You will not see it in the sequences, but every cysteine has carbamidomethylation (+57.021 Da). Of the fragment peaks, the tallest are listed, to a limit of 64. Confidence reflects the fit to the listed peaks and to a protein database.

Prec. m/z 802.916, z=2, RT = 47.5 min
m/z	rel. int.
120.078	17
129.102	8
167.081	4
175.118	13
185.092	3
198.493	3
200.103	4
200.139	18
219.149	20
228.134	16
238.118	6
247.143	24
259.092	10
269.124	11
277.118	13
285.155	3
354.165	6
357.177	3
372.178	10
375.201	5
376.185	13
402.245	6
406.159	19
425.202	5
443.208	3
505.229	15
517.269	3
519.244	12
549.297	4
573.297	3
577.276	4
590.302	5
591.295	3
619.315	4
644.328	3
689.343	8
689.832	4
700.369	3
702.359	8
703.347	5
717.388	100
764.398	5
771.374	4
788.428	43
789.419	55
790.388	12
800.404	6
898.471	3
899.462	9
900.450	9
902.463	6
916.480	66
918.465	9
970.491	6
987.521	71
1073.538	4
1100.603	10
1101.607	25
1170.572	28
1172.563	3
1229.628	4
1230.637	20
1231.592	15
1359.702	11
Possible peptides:
1) VFEELAQAPATSSVR, near certain, 99%
Calculated monoisotopic mass: 1603.8206 Da
Explained intensity: 59%
Cleavages seen: 9 of 14
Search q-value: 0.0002
Protein match: Coatomer subunit epsilon (SMACR_02690, A0A8S9A5W7)
Protein positions: 192-206
Taxon: Sordaria macrospora
Order not shown by the fragments: V1-F2, P9-A10, T11-V14
Peaks accounted for:
mz,ion
120.078,Imm-F
175.118,y1
200.103,int(AQ)
219.149,a2
247.143,b2
259.092,int(EE)
277.118,int(FE)
354.165,int(EEL-H2O)
357.177,int(PATS)
372.178,int(EEL)
376.185,b3
406.159,int(FEE)
505.229,b4
519.244,int(FEEL)
549.297,y5
689.343,b6
700.369,y7-NH3
717.388,y7
788.428,y8
898.471,y9-H2O
899.462,y9-NH3
916.480,y9
970.491,y10-NH3
987.521,y10
1100.603,y11

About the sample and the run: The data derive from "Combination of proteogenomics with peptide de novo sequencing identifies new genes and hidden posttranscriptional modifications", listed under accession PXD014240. The material is from Sordaria macrospora. Sample conditions: strain: R19027 (wild type); genotype: wild type; genome: PRJNA391581; material: mycelium; time: 7 days; medium: BMM liquid medium; method: trypsin digestion, pH 8. Enzymatic digestion was performed using trypsin.